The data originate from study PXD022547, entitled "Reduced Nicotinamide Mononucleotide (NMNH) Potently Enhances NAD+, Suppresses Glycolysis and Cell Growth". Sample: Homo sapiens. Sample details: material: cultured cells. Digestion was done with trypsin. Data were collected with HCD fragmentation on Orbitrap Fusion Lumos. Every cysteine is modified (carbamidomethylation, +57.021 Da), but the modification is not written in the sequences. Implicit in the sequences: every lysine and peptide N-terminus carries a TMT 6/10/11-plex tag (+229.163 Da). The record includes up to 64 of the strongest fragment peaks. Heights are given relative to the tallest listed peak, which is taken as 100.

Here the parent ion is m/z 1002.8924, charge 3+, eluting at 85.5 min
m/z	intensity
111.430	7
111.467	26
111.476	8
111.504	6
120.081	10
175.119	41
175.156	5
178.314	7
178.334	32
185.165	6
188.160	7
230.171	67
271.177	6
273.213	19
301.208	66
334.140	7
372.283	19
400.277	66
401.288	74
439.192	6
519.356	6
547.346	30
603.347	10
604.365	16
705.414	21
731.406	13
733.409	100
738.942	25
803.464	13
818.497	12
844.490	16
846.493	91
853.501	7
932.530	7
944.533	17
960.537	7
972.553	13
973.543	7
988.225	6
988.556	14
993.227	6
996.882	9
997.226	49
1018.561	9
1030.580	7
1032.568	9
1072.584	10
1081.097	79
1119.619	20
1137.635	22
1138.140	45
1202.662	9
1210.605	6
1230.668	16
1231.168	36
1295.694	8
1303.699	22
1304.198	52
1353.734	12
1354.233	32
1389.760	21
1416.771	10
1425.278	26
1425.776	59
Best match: AVFGELPSGGGTVEKFQLQSDLLR
Reliability: near certain
Other candidates: none
Modifications: only the fixed ones | Elemental formula: C130[13C]8H222N32[15N]2O40 | Monoisotopic mass: 3005.6592 Da | Bonds covered: 18 of 23 | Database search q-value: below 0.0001 | Protein match: Galactose mutarotase (GALM, Q96C23) | Residues: 7-30 | Organism: Homo sapiens | Precursor neutral mass: 3005.655 Da
Marked peaks:
111.430	7	unknown
111.467	26	unknown
111.476	8	unknown
111.504	6	unknown
120.081	10	immonium F
175.119	41	y1
175.156	5	unknown
178.314	7	unknown
178.334	32	unknown
185.165	6	unknown
188.160	7	unknown
230.171	67	intact tag
271.177	6	y2-NH3
273.213	19	a1
301.208	66	b1
334.140	7	int FGE
372.283	19	a2
400.277	66	b2
401.288	74	y3
439.192	6	unknown
519.356	6	a3
547.346	30	b3
603.347	10	y5
604.365	16	b4
705.414	21	a5
731.406	13	y6
733.409	100	b5
738.942	25	y10 2+
803.464	13	y11 2+
818.497	12	a6
844.490	16	y7
846.493	91	b6
853.501	7	unknown
932.530	7	unknown
944.533	17	b15 2+
960.537	7	y15 2+
972.553	13	y8
973.543	7	unknown
988.225	6	unknown
988.556	14	unknown
993.227	6	unknown
996.882	9	unknown
997.226	49	prec-NH3 3+
1018.561	9	unknown
1030.580	7	b8
1032.568	9	y17 2+
1072.584	10	y18-NH3 2+
1081.097	79	y18 2+
1119.619	20	y9
1137.635	22	y19 2+
1138.140	45	y19 2+ 13C
1202.662	9	b19 2+
1210.605	6	unknown
1230.668	16	y21 2+
1231.168	36	y21 2+ 13C
1295.694	8	y22-NH3 2+
1303.699	22	b21 2+
1304.198	52	y22 2+
1353.734	12	y23 2+
1354.233	32	y23 2+ 13C
1389.760	21	unknown
1416.771	10	b23 2+
1425.278	26	unknown
1425.776	59	unknown